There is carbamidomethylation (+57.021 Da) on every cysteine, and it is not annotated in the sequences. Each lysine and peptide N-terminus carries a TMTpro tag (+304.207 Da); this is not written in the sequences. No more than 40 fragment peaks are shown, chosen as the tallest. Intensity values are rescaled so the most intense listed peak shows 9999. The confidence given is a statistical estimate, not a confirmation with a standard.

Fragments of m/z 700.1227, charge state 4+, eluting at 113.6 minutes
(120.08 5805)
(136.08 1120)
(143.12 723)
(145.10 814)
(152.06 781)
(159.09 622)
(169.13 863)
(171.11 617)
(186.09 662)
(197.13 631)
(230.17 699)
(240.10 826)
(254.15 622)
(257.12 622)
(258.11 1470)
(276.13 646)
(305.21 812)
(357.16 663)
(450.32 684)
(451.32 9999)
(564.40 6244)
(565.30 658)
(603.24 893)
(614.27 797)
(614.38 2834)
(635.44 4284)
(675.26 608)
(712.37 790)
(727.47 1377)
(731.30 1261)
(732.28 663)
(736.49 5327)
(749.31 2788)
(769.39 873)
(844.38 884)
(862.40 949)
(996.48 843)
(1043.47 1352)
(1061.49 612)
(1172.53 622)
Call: EMFGSGTACVVCPVASILYK 90%
Modifications: only the fixed ones
Calculated monoisotopic mass: 2796.4510 Da
Share of listed intensity explained: 40%
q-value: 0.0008
Measured neutral mass: 2796.462 Da
Residues whose order the peaks leave open: E1-M2, S5-I17
Marked peaks: 120.08 imm F | 136.08 imm Y | 305.21 tag ion | 357.16 internal VCP | 451.32 y(1) | 565.30 b(2) | 614.38 y(2) | 712.37 b(3) | 727.47 y(3) | 769.39 b(4) | 996.48 b(7)-H2O

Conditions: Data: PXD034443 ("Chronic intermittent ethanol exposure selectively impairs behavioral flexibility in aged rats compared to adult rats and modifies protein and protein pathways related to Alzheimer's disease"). The specimen is from Rattus norvegicus. The sample: material: hippocampus; time: young adult (8 weeks old at start); extract: phosphopeptide enrichment; tmt mix: ethanol gavage and water gavage rats; fraction: 10. Proteins were proteolysed with trypsin. Spectra were acquired on Q Exactive HF.